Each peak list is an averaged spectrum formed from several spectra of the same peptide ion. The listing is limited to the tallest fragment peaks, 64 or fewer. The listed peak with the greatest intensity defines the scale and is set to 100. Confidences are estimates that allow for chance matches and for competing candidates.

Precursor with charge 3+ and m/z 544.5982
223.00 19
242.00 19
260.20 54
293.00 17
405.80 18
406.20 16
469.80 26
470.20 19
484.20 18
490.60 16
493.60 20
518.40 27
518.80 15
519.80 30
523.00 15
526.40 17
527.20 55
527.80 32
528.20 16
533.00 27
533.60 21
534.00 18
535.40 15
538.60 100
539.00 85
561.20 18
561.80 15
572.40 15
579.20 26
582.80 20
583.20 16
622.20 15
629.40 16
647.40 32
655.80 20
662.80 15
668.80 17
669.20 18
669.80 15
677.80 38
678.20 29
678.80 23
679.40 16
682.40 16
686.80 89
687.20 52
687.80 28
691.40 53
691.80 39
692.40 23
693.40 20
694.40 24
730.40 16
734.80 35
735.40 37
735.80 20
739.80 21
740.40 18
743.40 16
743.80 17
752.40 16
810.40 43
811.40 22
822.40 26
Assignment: YSAKEDKYEEEIK
Estimated probability: 0.99
Cleavages seen: 10 of 12; Source protein: Tropomyosin alpha-1 chain (tpma, P13104); Location: 214-226; Species: Danio rerio
Peak assignments:
mz,ion
260.20,y2+
405.80,y6++
469.80,y7++
518.40,y4+ or y8-H2O++
527.20,y8++
538.60,p-H2O+++
579.20,b5+
622.20,b10++
647.40,y5+
655.80,y10++
686.80,b11++
691.40,y11++
694.40,b6+
734.80,y12++
743.40,b12++
810.40,y6+
811.40,y6+ isotope
822.40,b7+

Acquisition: Sample source (organism): Danio rerio. Fragmentation was done with CID. Fragment tolerance: 0.5 m/z.